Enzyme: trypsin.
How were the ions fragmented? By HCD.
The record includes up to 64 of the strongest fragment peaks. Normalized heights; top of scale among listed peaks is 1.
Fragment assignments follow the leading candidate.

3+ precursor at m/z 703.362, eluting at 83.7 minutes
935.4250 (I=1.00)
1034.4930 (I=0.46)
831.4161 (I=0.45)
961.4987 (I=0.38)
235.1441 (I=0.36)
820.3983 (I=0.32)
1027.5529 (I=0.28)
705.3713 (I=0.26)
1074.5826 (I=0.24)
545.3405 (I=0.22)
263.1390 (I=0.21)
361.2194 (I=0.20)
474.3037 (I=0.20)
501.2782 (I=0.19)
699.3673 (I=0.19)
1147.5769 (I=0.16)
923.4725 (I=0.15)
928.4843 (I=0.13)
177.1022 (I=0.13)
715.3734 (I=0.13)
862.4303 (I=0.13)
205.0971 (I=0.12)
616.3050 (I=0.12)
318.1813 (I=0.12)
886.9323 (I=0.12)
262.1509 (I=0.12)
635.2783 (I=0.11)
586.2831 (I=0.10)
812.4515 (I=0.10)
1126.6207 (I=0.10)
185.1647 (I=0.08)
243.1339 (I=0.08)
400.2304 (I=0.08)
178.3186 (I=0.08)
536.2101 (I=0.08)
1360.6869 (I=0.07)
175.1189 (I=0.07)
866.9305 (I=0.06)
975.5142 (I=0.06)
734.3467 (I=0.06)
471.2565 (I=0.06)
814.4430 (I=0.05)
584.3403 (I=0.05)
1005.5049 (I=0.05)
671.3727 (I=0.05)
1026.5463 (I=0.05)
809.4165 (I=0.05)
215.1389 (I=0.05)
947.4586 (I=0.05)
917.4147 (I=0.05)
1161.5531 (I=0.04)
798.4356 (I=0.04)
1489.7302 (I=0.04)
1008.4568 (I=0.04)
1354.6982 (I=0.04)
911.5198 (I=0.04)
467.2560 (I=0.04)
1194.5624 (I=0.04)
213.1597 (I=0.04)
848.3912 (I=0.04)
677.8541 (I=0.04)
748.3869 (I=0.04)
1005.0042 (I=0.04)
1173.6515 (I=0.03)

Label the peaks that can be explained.
175.12 = y1 +R, 262.15 = y2 +S, 361.22 = y3 +V, 474.30 = y4 +I, 545.34 = y5 +A, 705.37 = y6 +C(cam), 820.40 = y7 +D, 935.43 = y8 +D, 1034.49 = y9 +V, 1147.58 = y10 +L, 1360.69 = y13 +GGV, 1489.73 = y14 +E, 809.42 = y15^2 +K, 866.93 = y16^2 +D, 923.47 = y17^2 +I, 1005.00 = y18^2 +Y, 263.14 = b2 +VY, 748.39 = b6, 862.43 = b8 +GG, 961.50 = b9 +V, 1074.58 = b10 +L, 1173.65 = b11 +V, 917.41 = y8-H2O, 235.14 = a2, 185.16 = VL-CO internal, 213.16 = VL internal, 1005.50 = y18^2 M+1

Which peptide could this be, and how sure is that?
{"VYIDKEGGVLVDDC(cam)AIVSR": 0.99}

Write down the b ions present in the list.
b2, b6, b8, b9, b10 and b11.

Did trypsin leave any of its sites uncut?
Yes, 1: after K5.

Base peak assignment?
The peak at m/z 935.4250 is assigned to y8, which represents the last 8 residues (DDCAIVSR), charge 1+.